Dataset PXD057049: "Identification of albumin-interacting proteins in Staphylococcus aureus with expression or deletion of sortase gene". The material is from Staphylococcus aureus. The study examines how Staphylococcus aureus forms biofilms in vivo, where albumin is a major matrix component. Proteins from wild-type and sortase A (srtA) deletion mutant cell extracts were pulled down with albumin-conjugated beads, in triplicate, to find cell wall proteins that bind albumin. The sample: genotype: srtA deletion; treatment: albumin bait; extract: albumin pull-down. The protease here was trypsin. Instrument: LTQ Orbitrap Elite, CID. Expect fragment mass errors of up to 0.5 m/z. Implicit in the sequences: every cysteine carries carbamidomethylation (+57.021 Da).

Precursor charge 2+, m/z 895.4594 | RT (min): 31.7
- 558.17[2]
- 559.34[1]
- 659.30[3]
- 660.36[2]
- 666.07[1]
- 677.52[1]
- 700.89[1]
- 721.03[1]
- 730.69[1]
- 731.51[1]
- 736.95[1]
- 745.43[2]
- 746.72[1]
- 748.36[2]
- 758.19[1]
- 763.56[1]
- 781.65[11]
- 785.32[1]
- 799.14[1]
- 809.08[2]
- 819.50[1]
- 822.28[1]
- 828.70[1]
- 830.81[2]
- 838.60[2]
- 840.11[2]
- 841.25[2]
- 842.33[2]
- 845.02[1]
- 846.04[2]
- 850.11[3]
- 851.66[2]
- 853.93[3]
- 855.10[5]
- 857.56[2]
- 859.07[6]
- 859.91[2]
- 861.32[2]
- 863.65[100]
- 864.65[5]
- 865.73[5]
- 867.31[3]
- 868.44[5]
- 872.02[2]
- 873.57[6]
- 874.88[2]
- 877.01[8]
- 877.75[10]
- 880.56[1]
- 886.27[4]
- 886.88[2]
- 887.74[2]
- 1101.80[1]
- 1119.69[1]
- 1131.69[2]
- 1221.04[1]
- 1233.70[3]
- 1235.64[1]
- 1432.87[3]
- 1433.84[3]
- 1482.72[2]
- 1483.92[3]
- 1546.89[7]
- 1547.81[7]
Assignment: GGGERSDSIM[+15.9949]ILSINPK
ID confidence: 90%
Modifications: oxidation on M10
Formula: C74H128N22O27S
Theoretical neutral mass: 1788.9040 Da
Explained intensity: 11%
Precursor neutral mass: 1788.904 Da
Peak labels:
- 659.30: b7
- 841.25: b9-H2O
- 867.31: y16²⁺
- 1131.69: y10
- 1432.87: b14
- 1433.84: b14 iso1
- 1546.89: b15
- 1547.81: b15 iso1